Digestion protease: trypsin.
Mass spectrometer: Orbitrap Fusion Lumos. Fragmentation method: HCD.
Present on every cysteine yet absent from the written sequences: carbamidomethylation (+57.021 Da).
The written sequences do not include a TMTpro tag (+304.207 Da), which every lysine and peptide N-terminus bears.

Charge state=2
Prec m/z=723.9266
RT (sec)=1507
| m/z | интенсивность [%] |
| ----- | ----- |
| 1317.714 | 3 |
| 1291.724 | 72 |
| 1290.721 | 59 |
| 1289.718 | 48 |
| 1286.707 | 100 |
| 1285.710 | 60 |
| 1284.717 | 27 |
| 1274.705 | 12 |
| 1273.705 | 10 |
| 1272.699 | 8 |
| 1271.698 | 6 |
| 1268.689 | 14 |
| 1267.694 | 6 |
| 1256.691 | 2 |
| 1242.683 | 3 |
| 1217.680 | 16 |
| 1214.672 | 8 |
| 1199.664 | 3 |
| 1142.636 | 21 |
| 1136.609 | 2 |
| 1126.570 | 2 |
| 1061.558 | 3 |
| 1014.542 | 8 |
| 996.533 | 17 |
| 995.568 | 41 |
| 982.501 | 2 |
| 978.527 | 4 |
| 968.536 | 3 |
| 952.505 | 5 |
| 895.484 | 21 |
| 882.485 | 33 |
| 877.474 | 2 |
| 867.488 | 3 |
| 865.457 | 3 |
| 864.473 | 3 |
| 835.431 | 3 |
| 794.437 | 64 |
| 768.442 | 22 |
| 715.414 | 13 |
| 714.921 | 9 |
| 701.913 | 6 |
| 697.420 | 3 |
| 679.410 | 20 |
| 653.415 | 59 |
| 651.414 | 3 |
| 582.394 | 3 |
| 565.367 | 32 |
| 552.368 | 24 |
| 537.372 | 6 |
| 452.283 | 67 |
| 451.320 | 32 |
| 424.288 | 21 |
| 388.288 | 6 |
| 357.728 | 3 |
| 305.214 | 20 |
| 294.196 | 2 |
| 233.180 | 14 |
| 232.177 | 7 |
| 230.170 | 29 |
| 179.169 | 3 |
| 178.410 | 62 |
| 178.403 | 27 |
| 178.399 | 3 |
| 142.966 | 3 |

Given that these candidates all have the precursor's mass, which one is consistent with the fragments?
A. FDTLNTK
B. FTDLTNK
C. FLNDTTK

Option: C; peptide: FLNDTTK.

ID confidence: confident
Labelled peaks: [(305.214, "tag ion"), (424.288, "a(1)"), (451.320, "y(1)"), (452.283, "b(1)"), (537.372, "a(2)"), (552.368, "y(2)"), (565.367, "b(2)"), (651.414, "a(3)"), (653.415, "y(3)"), (679.410, "b(3)"), (714.921, "p-H2O++"), (715.414, "p-NH3++"), (768.442, "y(4)"), (794.437, "b(4)"), (864.473, "y(5)-H2O"), (865.457, "y(5)-NH3"), (867.488, "a(5)"), (877.474, "b(5)-H2O"), (882.485, "y(5)"), (895.484, "b(5)"), (968.536, "a(6)"), (978.527, "b(6)-H2O"), (995.568, "y(6)"), (996.533, "b(6)")]